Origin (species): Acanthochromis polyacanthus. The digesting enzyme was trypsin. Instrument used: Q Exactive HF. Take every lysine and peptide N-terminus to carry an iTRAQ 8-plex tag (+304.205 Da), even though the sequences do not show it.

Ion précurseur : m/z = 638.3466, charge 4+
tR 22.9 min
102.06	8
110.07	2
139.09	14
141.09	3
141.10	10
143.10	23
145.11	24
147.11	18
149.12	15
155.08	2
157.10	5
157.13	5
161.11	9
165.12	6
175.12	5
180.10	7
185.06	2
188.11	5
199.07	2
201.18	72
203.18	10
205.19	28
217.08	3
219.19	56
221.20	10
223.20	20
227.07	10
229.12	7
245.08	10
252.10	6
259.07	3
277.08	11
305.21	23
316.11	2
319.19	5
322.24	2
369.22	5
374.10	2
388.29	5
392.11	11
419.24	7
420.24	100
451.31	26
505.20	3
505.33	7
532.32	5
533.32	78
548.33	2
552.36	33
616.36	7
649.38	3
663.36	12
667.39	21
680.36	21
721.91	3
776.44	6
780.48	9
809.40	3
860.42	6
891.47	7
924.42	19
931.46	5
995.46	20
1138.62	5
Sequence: DIM[Oxidation]EDAIDDKLDTK
Probability correct: 99%
Also possible: n/a
Modifications: oxidation on M3
Chemical formula: C88[13C]21H184N25[15N]3O38S
Calculated monoisotopic mass: 2549.3663 Da
Error: -3.5 ppm
Bonds covered: 11 of 13
Peaks accounted for:
102.06	8 = immonium E
110.07	2 = unknown
139.09	14 = unknown
141.09	3 = unknown
141.10	10 = unknown
143.10	23 = unknown
145.11	24 = unknown
147.11	18 = unknown
149.12	15 = unknown
155.08	2 = unknown
157.10	5 = unknown
157.13	5 = unknown
161.11	9 = unknown
165.12	6 = unknown
175.12	5 = unknown
180.10	7 = unknown
185.06	2 = unknown
188.11	5 = unknown
199.07	2 = unknown
201.18	72 = unknown
203.18	10 = unknown
205.19	28 = unknown
217.08	3 = unknown
219.19	56 = unknown
221.20	10 = unknown
223.20	20 = unknown
227.07	10 = unknown
229.12	7 = unknown
245.08	10 = unknown
252.10	6 = unknown
259.07	3 = unknown
277.08	11 = unknown
305.21	23 = intact tag
316.11	2 = EDA internal
319.19	5 = unknown
322.24	2 = unknown
369.22	5 = unknown
374.10	2 = M[Oxidation]ED-H2O internal
388.29	5 = unknown
392.11	11 = M[Oxidation]ED internal
419.24	7 = unknown
420.24	100 = b1
451.31	26 = y1
505.20	3 = IM[Oxidation]ED internal
505.33	7 = a2
532.32	5 = unknown
533.32	78 = b2
548.33	2 = unknown
552.36	33 = y2
616.36	7 = b3-CH4SO
649.38	3 = y3-H2O
663.36	12 = DDK internal
667.39	21 = y3
680.36	21 = b3
721.91	3 = y7^2+
776.44	6 = IDDK internal
780.48	9 = y4
809.40	3 = b4
860.42	6 = unknown
891.47	7 = unknown
924.42	19 = b5
931.46	5 = b6-CH4SO
995.46	20 = b6
1138.62	5 = unknown